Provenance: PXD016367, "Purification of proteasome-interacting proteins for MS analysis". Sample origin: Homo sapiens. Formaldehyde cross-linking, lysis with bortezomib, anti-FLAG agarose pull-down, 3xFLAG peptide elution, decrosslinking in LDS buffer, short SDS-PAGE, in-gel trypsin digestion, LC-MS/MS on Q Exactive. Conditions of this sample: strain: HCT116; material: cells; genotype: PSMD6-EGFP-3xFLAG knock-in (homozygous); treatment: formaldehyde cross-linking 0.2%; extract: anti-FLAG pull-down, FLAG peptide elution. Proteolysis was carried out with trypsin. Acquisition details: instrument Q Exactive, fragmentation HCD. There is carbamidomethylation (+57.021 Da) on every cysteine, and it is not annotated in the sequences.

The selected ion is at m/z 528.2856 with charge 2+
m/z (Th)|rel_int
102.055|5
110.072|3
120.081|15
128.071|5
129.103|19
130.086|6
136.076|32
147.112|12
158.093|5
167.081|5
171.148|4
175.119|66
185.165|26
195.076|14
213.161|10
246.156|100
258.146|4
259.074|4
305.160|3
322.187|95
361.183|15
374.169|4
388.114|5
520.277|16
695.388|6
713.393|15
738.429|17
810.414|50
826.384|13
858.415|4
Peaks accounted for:
y1: 175.119
y2: 246.156
y3: 361.183
b2: 213.161
b5: 695.388
b6: 810.414
y1-NH3: 158.093
y6-NH3: 826.384
a2: 185.165
imm Y: 136.076
Suggested sequence: VLYYRDAR
Reliability: 0.95
Modified residues: none
Mass error: +0.6 ppm
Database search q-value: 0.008
Protein: Proteasome subunit beta type-4 (PSMB4, P28070)
Location: 220-227
Observed mass: 1054.557 Da
Order not fixed by the main ion series: V1-L2, Y3-R5